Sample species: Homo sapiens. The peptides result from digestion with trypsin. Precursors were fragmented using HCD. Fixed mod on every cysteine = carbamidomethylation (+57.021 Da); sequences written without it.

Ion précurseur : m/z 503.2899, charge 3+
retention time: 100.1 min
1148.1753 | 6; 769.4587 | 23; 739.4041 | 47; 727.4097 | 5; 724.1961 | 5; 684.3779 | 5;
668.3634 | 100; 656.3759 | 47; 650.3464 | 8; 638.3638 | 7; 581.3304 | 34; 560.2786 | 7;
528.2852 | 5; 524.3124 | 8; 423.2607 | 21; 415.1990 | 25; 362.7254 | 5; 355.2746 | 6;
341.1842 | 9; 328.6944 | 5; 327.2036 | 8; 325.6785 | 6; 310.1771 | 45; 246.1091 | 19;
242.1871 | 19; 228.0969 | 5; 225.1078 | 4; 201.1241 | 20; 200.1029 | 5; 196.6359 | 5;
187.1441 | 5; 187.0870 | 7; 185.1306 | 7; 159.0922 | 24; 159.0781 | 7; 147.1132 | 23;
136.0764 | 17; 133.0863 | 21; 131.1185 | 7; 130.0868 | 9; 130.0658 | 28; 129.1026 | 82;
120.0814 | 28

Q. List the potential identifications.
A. LKLWDLASGTLYK [99%]

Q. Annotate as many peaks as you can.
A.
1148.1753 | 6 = none; 769.4587 | 23 = b6+; 739.4041 | 47 = y7+; 727.4097 | 5 = none; 724.1961 | 5 = none; 684.3779 | 5 = none;
668.3634 | 100 = y6+; 656.3759 | 47 = b5+; 650.3464 | 8 = y6-H2O+; 638.3638 | 7 = b5-H2O+; 581.3304 | 34 = y5+; 560.2786 | 7 = none;
528.2852 | 5 = internal-LWDL; 524.3124 | 8 = y4+; 423.2607 | 21 = y3+; 415.1990 | 25 = internal-LWD; 362.7254 | 5 = none; 355.2746 | 6 = b3+;
341.1842 | 9 = none; 328.6944 | 5 = b5++; 327.2036 | 8 = none; 325.6785 | 6 = y6-H2O++; 310.1771 | 45 = y2+; 246.1091 | 19 = internal-SGT;
242.1871 | 19 = b2+; 228.0969 | 5 = internal-SGT-H2O; 225.1078 | 4 = none; 201.1241 | 20 = none; 200.1029 | 5 = none; 196.6359 | 5 = none;
187.1441 | 5 = none; 187.0870 | 7 = none; 185.1306 | 7 = internal-LA; 159.0922 | 24 = Imm-W; 159.0781 | 7 = internal-AS; 147.1132 | 23 = y1+;
136.0764 | 17 = Imm-Y; 133.0863 | 21 = none; 131.1185 | 7 = none; 130.0868 | 9 = y1-NH3+; 130.0658 | 28 = none; 129.1026 | 82 = y1-H2O+;
120.0814 | 28 = none

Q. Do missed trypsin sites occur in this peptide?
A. The chain stayed uncut after K2, which makes 1.

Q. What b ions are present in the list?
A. b2, b3, b5 and b6.